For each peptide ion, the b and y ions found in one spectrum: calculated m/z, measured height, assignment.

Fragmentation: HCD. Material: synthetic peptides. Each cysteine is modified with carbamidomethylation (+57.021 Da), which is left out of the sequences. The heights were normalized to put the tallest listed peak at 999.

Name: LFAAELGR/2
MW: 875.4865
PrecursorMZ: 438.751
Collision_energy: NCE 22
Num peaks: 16
175.119 4 y(1)
232.140 24 y(2)
237.637 1 y(4)++
261.160 350 b(2)
273.156 2 y(5)++
308.674 13 y(6)++
332.197 91 b(3)
345.224 47 y(3)
382.208 58 y(7)++
403.234 16 b(4)
474.267 96 y(4)
532.277 9 b(5)
545.304 212 y(5)
616.341 999 y(6)
645.361 3 b(6)
763.410 133 y(7)

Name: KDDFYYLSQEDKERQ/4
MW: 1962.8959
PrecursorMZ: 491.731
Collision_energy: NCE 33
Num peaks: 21
147.076 301 y(1)
244.129 223 b(2)
280.661 18 y(4)++
303.178 76 y(2)
338.175 27 y(5)++
359.156 105 b(3)
378.191 20 y(9)+++
402.696 36 y(6)++
432.220 84 y(3)
466.725 100 y(7)++
506.225 301 b(4)
510.241 999 y(8)++
560.315 111 y(4)
566.783 660 y(9)++
648.315 299 y(10)++
669.288 285 b(5)
675.342 120 y(5)
804.385 166 y(6)
832.351 100 b(6)
932.443 33 y(7)
1019.475 77 y(8)

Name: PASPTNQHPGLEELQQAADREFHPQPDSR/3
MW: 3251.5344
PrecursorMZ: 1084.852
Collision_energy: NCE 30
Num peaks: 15
169.097 48 b(2)
175.119 67 y(1)
256.129 81 b(3)
262.151 505 y(2)
568.273 57 b(6)
634.810 211 y(10)++
699.342 82 y(6)
833.390 297 b(8)
1012.483 63 y(17)++
1077.004 136 y(18)++
1162.057 82 y(20)++
1210.583 999 y(21)++
1277.607 63 b(23)++
1279.113 213 y(22)++
1496.203 144 b(27)++

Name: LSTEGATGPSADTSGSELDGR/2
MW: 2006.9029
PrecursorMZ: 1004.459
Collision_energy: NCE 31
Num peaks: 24
175.119 51 y(1)
201.123 59 b(2)
232.140 440 y(2)
347.167 113 y(3)
460.251 80 y(4)
559.272 56 b(6)
589.294 56 y(5)
646.292 131 y(13)++
674.802 51 y(14)++
676.326 56 y(6)
717.341 62 b(8)
725.326 69 y(15)++
733.348 166 y(7)
814.394 42 b(9)
820.380 187 y(8)
921.427 351 y(9)
1036.454 297 y(10)
1107.491 197 y(11)
1194.523 80 y(12)
1291.576 720 y(13)
1348.598 999 y(14)
1449.645 637 y(15)
1520.682 103 y(16)
1577.704 224 y(17)

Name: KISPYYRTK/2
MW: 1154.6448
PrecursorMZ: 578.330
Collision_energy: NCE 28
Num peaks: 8
147.113 135 y(1)
242.186 136 b(2)
329.218 109 b(3)
457.740 244 y(7)++
514.282 152 y(8)++
827.441 511 y(6)
914.473 999 y(7)
1027.557 278 y(8)

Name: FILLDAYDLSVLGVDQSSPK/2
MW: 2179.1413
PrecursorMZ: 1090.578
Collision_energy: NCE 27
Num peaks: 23
244.166 197 y(2)
261.160 582 b(2)
331.198 76 y(3)
374.244 673 b(3)
487.328 145 b(4)
546.288 152 y(5)
602.355 134 b(5)
661.315 304 y(6)
673.392 231 b(6)
760.384 111 y(7)
817.405 919 y(8)
836.455 105 b(7)
930.489 999 y(9)
951.482 297 b(8)
1029.557 390 y(10)
1064.566 132 b(9)
1116.589 890 y(11)
1229.674 396 y(12)
1344.701 778 y(13)
1507.764 627 y(14)
1578.801 415 y(15)
1693.828 598 y(16)
1806.912 207 y(17)

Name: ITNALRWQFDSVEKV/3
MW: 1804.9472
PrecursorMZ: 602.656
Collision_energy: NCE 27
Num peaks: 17
118.086 99 y(1)
215.139 278 b(2)
246.181 58 y(2)
329.182 22 b(3)
375.224 48 y(3)
400.219 32 b(4)
492.275 27 b(8)++
561.324 66 y(5)
647.333 55 y(10)++
676.351 43 y(6)
703.875 155 y(11)++
739.394 201 y(12)++
796.415 999 y(13)++
823.420 57 y(7)
846.939 764 y(14)++
855.484 19 b(7)
983.542 17 b(8)

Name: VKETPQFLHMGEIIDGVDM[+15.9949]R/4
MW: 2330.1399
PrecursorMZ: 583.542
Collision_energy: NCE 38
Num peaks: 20
175.119 355 y(1)
228.171 372 b(2)
268.628 36 y(4)++
322.154 974 y(2)
357.213 318 b(3)
437.181 943 y(3)
458.261 270 b(4)
536.250 141 y(4)
540.795 201 b(9)++
593.271 761 y(5)
606.316 39 b(10)++
626.289 318 y(11)++
634.826 104 b(11)++
699.348 817 b(12)++
708.298 999 y(6)
755.890 146 b(13)++
830.441 35 b(7)
943.525 132 b(8)
1080.584 116 b(9)
1397.688 46 b(12)

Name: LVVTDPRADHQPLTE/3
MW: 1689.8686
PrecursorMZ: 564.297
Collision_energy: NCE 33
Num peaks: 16
148.060 389 y(1)
213.160 667 b(2)
249.108 335 y(2)
312.228 72 b(3)
362.192 36 y(3)
459.245 794 y(4)
528.303 56 b(5)
582.294 999 y(10)++
587.304 75 y(5)
616.823 46 b(11)++
665.349 49 b(12)++
690.331 108 y(12)++
724.362 70 y(6)
739.865 404 y(13)++
789.400 50 y(14)++
1163.580 53 y(10)

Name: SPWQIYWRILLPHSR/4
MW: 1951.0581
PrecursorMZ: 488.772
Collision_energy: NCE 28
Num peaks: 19
175.119 207 y(1)
185.092 392 b(2)
248.635 640 y(4)++
262.151 258 y(2)
305.177 94 y(5)++
371.171 135 b(3)
399.210 219 y(3)
485.286 255 y(11)+++
496.263 940 y(4)
527.972 155 y(12)+++
559.283 102 b(8)++
589.351 322 y(9)++
589.998 687 y(13)+++
609.347 97 y(5)
615.825 199 b(9)++
622.349 162 y(14)+++
670.883 808 y(10)++
727.425 999 y(11)++
791.454 518 y(12)++